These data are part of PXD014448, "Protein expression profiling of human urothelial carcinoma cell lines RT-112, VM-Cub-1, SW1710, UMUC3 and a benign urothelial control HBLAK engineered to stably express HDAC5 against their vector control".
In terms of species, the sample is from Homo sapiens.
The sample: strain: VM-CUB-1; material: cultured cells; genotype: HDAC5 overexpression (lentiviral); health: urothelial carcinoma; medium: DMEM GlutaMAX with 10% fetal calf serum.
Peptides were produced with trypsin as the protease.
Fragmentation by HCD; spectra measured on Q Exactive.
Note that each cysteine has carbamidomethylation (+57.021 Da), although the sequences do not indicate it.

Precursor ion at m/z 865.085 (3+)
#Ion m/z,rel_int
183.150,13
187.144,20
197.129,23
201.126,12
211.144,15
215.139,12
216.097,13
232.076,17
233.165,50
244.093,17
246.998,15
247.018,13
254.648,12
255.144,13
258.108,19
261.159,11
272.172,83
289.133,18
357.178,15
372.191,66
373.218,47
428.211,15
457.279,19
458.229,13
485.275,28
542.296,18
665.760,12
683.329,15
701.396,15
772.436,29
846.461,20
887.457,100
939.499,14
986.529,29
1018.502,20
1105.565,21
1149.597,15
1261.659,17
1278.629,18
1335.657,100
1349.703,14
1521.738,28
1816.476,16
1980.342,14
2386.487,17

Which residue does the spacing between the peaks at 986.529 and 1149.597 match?
gap=163.068; residue=tyrosine (Y); residue mass=163.063

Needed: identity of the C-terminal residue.
Arginine, symbol R.

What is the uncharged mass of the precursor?
2592.233 Da, i.e. (m/z − 1.00728) × 3.

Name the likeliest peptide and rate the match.
[Gln->pyro-Glu]-QLFIGGEACLWGEYVDATNLTPR
Confidence: secure

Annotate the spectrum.
187.144 (int(LT-CO)) | 197.129 (a2) | 215.139 (int(LT)) | 216.097 (int(TN)) | 232.076 (int(AC)) | 233.165 (int(LF-CO)) | 244.093 (int(GGE)) | 255.144 (y2-NH3) | 258.108 (int(GEA)) | 261.159 (int(LF)) | 272.172 (y2) | 357.178 (int(IGGE)) | 372.191 (b3) | 373.218 (y3) | 457.279 (a4) | 485.275 (b4) | 542.296 (b5) | 701.396 (y6) | 772.436 (y7) | 887.457 (y8) | 986.529 (y9) | 1149.597 (y10) | 1278.629 (y11) | 1335.657 (y12) | 1521.738 (y13)

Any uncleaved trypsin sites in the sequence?
None present.

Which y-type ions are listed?
y2, y3, y6, y7, y8, y9, y10, y11, y12 and y13.

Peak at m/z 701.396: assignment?
At m/z 701.396 the ion is y6, which denotes the last 6 residues (TNLTPR), charge 1+.

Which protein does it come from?
Beta-hexosaminidase subunit beta (HEXB, P07686), residues 479 to 501.